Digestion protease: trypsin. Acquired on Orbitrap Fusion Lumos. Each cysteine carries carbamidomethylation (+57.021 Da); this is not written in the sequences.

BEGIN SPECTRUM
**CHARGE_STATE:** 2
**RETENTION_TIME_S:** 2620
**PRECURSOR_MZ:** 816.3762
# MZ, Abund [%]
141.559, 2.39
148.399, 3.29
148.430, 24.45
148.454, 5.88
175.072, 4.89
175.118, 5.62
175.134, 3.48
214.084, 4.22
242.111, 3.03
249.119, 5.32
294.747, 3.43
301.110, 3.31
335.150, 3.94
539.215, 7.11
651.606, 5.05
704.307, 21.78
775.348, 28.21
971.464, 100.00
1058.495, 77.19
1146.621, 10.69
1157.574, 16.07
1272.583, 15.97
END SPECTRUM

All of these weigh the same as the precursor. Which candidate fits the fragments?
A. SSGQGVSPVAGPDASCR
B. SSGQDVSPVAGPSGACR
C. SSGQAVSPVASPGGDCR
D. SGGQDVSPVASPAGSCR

Select B (SSGQDVSPVAGPSGACR). How many b and y ions does each candidate match? 4 for A, 9 for B, 5 for C and 2 for D.

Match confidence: 0.99
Peak assignments: b2 at 175.072, y1 at 175.118, b3-H2O at 214.084, int. GPS at 242.111, int. GQD at 301.110, y2 at 335.150, y7 at 704.307, y8 at 775.348, y10 at 971.464, y11 at 1058.495, y12 at 1157.574, y13 at 1272.583